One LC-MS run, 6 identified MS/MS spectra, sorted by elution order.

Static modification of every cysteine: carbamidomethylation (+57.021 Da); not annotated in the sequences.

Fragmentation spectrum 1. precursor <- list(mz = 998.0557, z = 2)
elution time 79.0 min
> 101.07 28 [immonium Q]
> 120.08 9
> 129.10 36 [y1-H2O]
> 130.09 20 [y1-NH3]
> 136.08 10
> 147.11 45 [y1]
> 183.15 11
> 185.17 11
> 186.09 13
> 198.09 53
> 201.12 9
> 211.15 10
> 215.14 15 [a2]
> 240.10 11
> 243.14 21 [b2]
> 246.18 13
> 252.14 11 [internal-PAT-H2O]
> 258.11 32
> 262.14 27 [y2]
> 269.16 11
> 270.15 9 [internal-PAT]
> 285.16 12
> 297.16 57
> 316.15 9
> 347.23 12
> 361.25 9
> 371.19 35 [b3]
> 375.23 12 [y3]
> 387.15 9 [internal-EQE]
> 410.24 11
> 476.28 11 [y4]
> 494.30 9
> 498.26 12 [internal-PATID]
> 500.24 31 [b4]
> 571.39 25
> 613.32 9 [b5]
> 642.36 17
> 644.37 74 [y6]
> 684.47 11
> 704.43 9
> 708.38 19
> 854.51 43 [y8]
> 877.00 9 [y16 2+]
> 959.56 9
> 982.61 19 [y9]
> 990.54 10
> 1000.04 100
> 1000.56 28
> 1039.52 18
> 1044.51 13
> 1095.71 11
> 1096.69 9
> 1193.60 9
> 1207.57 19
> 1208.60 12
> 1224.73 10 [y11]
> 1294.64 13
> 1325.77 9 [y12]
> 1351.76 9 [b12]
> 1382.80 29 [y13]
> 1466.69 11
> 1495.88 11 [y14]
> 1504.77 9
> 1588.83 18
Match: IEQELGTEIKPIPATIDK [0.99]
Theoretical neutral mass: 1994.0936 Da
Precursor error: +1.6 ppm
Share of listed intensity explained: 44%
Bond coverage: 13 of 17

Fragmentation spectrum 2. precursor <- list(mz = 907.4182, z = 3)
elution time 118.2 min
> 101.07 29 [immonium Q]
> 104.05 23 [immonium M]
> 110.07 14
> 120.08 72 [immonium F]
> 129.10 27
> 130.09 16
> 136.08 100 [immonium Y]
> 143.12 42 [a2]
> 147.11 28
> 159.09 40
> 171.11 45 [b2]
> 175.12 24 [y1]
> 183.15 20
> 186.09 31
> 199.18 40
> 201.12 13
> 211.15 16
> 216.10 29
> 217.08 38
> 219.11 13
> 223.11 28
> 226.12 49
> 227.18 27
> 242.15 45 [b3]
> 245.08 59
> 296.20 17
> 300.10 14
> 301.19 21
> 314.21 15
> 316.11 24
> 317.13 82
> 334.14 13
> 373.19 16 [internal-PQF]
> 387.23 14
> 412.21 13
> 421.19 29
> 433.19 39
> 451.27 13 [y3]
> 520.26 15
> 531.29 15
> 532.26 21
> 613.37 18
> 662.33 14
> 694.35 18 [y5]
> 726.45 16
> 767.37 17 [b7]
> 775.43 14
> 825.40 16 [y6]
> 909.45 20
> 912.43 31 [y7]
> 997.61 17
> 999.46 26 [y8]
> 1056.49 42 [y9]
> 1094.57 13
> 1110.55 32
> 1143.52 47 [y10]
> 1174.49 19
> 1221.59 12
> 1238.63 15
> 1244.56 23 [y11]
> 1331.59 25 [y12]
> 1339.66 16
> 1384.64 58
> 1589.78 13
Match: AVAFSQYPQFSYSTSGSSMNELYR [0.99]
Theoretical neutral mass: 2719.2224 Da
Precursor error: +3.8 ppm
Share of listed intensity explained: 37%
Bond coverage: 13 of 23

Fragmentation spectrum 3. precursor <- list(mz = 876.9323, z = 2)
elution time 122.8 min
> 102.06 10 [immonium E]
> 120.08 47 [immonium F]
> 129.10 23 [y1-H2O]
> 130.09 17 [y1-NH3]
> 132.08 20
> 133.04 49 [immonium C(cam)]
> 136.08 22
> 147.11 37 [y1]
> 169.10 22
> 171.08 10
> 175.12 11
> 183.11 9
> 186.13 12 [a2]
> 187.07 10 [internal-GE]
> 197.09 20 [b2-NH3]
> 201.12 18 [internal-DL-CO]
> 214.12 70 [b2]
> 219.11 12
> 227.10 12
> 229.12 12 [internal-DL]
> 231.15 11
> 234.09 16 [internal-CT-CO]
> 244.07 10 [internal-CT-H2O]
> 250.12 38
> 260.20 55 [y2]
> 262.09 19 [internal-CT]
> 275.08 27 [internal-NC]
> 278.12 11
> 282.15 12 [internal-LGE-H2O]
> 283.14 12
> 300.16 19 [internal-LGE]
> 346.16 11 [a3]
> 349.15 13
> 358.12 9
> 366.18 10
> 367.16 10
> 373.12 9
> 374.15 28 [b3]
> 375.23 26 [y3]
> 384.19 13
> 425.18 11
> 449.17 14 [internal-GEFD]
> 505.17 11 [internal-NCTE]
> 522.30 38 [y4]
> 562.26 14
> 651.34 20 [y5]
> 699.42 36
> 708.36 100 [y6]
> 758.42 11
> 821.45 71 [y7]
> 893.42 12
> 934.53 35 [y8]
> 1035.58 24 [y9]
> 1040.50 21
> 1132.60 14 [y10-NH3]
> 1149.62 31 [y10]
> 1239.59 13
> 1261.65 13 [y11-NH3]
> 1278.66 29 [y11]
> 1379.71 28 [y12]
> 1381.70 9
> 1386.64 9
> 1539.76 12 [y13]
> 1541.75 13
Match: VNCTENTLLGEFDLK [0.99]
Theoretical neutral mass: 1751.8400 Da
Precursor error: +5.7 ppm
Share of listed intensity explained: 71%
Bond coverage: 13 of 14

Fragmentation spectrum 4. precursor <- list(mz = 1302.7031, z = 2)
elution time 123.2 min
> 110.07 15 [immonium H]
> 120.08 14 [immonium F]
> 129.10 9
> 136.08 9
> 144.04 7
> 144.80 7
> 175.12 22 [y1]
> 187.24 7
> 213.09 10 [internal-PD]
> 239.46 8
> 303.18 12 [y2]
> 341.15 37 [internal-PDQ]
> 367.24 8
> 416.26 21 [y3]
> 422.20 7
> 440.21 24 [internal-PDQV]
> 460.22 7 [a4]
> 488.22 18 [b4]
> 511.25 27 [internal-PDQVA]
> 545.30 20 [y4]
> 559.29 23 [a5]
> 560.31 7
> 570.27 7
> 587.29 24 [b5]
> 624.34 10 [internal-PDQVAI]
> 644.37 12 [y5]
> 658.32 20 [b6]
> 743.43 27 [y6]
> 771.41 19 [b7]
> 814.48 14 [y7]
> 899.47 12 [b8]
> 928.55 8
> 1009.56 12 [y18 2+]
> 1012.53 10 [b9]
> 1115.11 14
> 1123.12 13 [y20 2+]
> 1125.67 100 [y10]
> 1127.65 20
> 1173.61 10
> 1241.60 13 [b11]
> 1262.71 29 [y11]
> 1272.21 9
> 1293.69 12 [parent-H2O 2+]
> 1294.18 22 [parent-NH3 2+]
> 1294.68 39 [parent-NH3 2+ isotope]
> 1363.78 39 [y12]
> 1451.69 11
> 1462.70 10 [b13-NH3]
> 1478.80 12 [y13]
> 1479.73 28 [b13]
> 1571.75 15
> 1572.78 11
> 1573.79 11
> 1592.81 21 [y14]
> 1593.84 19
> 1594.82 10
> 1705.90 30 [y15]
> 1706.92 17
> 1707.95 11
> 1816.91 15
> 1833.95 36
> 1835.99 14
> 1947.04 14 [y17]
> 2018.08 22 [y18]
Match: FPDQVAIQLNDTHPTLAVVELQR [0.99]
Theoretical neutral mass: 2603.3708 Da
Precursor error: +8.0 ppm
Share of listed intensity explained: 73%
Bond coverage: 18 of 22

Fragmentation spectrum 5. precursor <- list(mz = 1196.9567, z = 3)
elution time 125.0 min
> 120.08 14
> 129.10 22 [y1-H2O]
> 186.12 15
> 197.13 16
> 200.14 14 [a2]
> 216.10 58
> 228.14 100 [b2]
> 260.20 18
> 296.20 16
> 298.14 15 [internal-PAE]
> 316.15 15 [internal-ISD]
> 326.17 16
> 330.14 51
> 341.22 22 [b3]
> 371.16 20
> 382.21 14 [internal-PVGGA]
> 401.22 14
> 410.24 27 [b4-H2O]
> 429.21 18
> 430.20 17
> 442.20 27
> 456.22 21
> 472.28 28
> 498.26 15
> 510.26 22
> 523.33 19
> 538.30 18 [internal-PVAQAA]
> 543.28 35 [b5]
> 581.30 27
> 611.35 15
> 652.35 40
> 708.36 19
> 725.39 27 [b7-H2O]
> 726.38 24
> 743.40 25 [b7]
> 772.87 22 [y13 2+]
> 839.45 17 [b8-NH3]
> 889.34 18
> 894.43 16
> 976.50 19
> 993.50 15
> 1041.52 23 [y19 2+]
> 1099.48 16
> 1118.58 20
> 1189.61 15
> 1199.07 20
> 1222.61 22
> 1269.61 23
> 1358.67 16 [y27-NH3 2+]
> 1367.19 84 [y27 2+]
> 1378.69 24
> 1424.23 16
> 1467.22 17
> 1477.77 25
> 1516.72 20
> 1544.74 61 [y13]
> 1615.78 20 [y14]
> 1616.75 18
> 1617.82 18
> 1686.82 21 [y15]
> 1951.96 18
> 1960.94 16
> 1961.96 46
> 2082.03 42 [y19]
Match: LNISDISLPVGGAQAAPVAQAAPAEEEVKEEVEEK [0.90]
Theoretical neutral mass: 3587.8207 Da
Precursor error: +7.7 ppm
Share of listed intensity explained: 41%
Bond coverage: 9 of 34

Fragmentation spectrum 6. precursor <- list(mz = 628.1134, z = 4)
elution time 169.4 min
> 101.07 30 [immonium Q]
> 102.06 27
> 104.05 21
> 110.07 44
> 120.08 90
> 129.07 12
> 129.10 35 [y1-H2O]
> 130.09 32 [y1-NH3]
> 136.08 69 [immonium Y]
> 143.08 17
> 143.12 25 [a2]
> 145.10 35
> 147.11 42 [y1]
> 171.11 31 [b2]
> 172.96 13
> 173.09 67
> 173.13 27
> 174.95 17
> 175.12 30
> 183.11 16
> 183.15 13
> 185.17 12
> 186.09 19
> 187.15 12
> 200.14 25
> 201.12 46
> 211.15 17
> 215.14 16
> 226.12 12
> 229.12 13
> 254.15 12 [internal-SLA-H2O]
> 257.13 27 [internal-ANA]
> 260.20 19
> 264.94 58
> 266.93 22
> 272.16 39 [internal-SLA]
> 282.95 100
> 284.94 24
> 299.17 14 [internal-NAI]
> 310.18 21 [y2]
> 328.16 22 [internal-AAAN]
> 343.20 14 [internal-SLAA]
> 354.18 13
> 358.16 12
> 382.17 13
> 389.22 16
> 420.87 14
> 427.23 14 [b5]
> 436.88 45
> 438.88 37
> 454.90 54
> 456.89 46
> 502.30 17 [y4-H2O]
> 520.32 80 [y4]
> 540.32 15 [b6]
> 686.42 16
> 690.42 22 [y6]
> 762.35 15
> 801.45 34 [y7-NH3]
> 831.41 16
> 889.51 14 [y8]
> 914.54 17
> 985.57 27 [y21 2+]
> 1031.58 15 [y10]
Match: LGANAILGVSLAAANAAAAAQGIPLYK [0.90]
Theoretical neutral mass: 2508.4064 Da
Precursor error: +7.2 ppm
Share of listed intensity explained: 36%
Bond coverage: 9 of 26

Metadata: The sample material stems from Candida albicans. Sample details: material: isolated mitochondria; extract: FASP trypsin digest. The digest was prepared with trypsin. The fragmentation method was HCD, and the measurements were made on LTQ Orbitrap Elite.